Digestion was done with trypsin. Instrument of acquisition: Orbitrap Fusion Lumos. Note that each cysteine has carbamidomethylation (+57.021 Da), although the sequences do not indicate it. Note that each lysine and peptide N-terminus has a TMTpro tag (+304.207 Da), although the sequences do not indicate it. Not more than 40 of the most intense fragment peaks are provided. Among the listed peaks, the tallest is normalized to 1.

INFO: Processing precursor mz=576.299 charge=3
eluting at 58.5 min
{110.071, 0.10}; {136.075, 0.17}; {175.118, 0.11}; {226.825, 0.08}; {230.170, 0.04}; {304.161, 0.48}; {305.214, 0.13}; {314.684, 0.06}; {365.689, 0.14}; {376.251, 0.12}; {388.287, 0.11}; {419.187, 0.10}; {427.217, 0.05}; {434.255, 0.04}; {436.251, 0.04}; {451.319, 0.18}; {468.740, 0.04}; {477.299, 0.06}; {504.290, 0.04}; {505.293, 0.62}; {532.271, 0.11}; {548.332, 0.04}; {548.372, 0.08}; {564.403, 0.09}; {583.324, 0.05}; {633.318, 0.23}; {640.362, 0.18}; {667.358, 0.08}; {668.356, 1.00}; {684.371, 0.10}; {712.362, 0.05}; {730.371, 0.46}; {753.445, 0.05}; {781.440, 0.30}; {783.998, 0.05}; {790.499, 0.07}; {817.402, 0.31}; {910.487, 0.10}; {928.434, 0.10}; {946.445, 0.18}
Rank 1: AEYLESPTIDER 99%
Calculated mass: 1725.8746 Da; Intensity explained: 80%; Backbone bonds with an ion: 11 of 11; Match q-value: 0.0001; Stretches of unproven order: none
Assignments:
175.118 → y1 +R
304.161 → y2 +E
419.187 → y3 +D
532.271 → y4 +I
633.318 → y5 +T
730.371 → y6 +P
365.689 → y6^2+
817.402 → y7 +S
946.445 → y8 +E
376.251 → b1 +A
505.293 → b2 +E
668.356 → b3 +Y
781.440 → b4 +L
910.487 → b5 +E
712.362 → y6-H2O
928.434 → y8-H2O
477.299 → a2
640.362 → a3
753.445 → a4
427.217 → internal-LESP
136.075 → imm Y
305.214 → whole tag